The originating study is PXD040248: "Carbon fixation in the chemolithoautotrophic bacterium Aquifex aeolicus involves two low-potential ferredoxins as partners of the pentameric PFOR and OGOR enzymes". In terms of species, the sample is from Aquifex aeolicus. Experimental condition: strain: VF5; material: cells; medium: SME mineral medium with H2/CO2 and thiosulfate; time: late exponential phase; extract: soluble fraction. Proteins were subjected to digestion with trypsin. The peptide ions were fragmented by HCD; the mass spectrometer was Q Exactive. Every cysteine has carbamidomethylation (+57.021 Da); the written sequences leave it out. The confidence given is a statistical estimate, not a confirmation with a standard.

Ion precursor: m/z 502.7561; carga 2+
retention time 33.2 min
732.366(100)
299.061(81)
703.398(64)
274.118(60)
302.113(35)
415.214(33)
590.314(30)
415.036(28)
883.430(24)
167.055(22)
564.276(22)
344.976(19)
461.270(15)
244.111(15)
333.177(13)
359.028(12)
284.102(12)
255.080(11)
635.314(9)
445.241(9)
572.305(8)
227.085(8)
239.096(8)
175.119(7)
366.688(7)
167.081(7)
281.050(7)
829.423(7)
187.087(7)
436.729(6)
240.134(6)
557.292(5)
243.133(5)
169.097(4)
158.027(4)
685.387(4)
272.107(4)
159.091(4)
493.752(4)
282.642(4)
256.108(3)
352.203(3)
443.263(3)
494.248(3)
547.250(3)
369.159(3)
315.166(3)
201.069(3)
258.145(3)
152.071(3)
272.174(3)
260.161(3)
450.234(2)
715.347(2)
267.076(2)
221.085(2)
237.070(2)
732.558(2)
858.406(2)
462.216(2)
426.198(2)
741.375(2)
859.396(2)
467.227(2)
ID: DWIEKGEK
Certainty: very high, 99%
Formula: C45H69N11O15
Precursor mass error: +0.2 ppm
Share of listed intensity explained: 35%
Cleavages seen: 6 of 7
Order not shown by the fragments: G6-E7
Matched peaks: y(6)+ at 703.398, a(2)+ at 274.118, b(2)+ at 302.113, y(5)+ at 590.314, y(4)+ at 461.270, y(3)+ at 333.177, b(2)-H2O+ at 284.102, y(7)++ at 445.241, y(5)-H2O+ at 572.305, y(7)-NH3++ at 436.729, y(6)-H2O+ at 685.387, imm(W) at 159.091, prec-H2O++ at 493.752, y(6)++ at 352.203, y(4)-H2O+ at 443.263, y(3)-H2O+ at 315.166, y(2)-H2O+ at 258.145, b(7)+ at 858.406